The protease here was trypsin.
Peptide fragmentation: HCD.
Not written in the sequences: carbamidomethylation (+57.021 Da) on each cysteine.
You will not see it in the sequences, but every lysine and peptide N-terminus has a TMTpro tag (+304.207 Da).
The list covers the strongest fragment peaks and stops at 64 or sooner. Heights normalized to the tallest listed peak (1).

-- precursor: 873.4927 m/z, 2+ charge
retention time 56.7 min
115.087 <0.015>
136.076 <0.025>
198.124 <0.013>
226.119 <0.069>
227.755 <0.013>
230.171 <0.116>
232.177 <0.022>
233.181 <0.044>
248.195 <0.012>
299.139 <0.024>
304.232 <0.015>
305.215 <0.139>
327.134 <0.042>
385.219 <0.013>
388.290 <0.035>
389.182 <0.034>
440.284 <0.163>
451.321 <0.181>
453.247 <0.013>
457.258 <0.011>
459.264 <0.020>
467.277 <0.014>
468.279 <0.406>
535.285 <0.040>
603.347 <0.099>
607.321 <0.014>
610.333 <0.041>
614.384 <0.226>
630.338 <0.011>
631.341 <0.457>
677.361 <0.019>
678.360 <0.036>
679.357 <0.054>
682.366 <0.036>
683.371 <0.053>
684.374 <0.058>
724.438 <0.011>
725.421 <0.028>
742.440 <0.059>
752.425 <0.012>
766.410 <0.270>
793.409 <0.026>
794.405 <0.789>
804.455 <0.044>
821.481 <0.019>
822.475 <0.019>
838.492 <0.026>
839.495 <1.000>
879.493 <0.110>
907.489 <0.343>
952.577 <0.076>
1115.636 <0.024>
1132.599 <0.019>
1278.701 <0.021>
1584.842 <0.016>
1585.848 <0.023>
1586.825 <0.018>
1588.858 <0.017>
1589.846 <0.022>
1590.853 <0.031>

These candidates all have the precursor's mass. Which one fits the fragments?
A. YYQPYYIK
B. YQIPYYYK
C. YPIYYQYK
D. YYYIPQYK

Choice D, YYYIPQYK. Counting the matched b and y ions gives 5 for A, 5 for B, 6 for C and 12 for D.

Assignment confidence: 0.99
Explained peaks:
136.076: imm Y
198.124: internal PQ-CO
226.119: internal PQ
299.139: internal YY-CO
305.215: whole tag
327.134: internal YY
389.182: internal PQY
440.284: a_1+
451.321: y_1+
468.279: b_1+
603.347: a_2+
614.384: y_2+
631.341: b_2+
725.421: y_3-NH3+
742.440: y_3+
766.410: a_3+
794.405: b_3+
821.481: y_4-H2O+
822.475: y_4-NH3+
839.495: y_4+
879.493: a_4+
907.489: b_4+
952.577: y_5+
1115.636: y_6+
1132.599: b_6+
1278.701: y_7+